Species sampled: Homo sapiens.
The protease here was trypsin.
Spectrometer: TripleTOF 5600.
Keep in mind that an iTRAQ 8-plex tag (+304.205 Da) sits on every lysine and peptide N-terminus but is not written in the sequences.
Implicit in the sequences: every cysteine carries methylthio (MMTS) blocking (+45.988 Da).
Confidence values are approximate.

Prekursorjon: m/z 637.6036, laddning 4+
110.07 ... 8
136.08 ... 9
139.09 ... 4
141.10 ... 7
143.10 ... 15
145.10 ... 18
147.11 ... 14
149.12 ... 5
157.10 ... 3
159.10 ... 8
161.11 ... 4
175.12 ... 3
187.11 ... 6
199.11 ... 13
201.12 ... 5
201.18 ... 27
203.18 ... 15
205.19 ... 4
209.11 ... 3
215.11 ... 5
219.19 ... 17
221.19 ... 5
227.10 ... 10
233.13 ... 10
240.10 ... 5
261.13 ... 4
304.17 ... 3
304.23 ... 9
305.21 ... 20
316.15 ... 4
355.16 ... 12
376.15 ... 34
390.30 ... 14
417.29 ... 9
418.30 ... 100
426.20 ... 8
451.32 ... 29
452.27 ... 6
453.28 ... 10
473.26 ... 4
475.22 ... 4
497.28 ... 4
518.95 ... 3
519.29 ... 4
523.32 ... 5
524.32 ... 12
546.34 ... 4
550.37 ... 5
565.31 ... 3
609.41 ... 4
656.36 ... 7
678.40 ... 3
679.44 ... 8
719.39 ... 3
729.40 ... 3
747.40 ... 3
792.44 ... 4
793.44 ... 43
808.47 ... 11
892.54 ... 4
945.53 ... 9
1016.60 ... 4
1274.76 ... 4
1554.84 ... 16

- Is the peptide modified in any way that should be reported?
  No modification to report.

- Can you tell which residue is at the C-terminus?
  Lysine [K].

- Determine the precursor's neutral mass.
  It is 2546.385 Da, since (m/z − 1.00728) × 4 gives that value.

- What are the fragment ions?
  imm H = 110.07, imm Y = 136.08, tag ion = 305.21, internal-DVT = 316.15, internal-PEQ = 355.16, a1 = 390.30, b1 = 418.30, y1 = 451.32, y5++ = 473.26, internal-PYDV = 475.22, y11+++ = 518.95, y9-NH3++ = 656.36, y10++ = 729.40, b4 = 793.44, y4 = 808.47, y5 = 945.53, y11 = 1554.84

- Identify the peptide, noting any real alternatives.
  LPYDVTPEQALAHEEVK (very high)

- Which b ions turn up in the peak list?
  b1 and b4.

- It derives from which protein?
  Ras GTPase-activating-like protein IQGAP1 (IQGAP1, P46940), residues 1112 to 1128.